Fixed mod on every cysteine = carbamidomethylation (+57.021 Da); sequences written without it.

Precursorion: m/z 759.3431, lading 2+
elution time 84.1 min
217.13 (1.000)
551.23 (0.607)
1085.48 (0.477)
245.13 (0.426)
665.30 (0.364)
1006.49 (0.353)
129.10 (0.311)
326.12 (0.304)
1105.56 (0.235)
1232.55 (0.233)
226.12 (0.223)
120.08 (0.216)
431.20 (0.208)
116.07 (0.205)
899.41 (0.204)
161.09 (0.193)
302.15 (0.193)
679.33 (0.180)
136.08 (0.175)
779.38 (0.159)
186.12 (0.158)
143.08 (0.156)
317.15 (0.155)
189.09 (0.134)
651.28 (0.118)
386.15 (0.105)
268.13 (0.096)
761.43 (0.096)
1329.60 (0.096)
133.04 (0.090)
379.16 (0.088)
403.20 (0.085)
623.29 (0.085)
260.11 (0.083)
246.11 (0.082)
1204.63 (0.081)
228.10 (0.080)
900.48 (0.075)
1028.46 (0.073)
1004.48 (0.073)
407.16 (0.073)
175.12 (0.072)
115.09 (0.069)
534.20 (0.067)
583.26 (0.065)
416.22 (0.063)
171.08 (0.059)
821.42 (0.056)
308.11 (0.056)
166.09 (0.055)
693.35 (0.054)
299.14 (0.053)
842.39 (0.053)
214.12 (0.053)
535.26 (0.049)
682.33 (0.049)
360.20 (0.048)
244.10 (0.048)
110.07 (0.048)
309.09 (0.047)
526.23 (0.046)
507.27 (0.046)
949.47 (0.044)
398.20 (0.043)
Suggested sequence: STPFGEGYKPQCF (high)
Molecular formula: C69H96N16O21S | Calculated mass: 1516.6657 Da | Intensity explained: 48% | Bonds covered: 10 of 12 | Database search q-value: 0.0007 | Protein: Elongation factor Tu (TUF1, Q5ABC3) | Cleavage: one end was not made by the enzyme
Peak identities:
120.08: imm. F
133.04: imm. C(cam)
136.08: imm. Y
161.09: a2
166.09: y1
171.08: b2-H2O
189.09: b2
244.10: int GEG
268.13: b3-H2O
302.15: int PFG
308.11: y2-H2O
326.12: y2
386.15: int PQC
403.20: int TPFG
407.16: int GEGY
431.20: int PFGE
534.20: y4-NH3
551.23: y4
651.28: int PFGEGY
665.30: y11^2+
679.33: y5
842.39: y6
899.41: y7
1028.46: y8
1085.48: y9
1232.55: y10
1329.60: y11

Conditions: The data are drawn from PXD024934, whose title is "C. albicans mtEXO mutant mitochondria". Origin (species): Candida albicans. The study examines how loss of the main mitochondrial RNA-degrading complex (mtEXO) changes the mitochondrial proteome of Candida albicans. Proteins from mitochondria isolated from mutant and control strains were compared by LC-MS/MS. Recorded for this sample: material: isolated mitochondria; extract: FASP trypsin digest. The sample was digested using trypsin. For these measurements the instrument was LTQ Orbitrap Elite and fragmentation was done by HCD.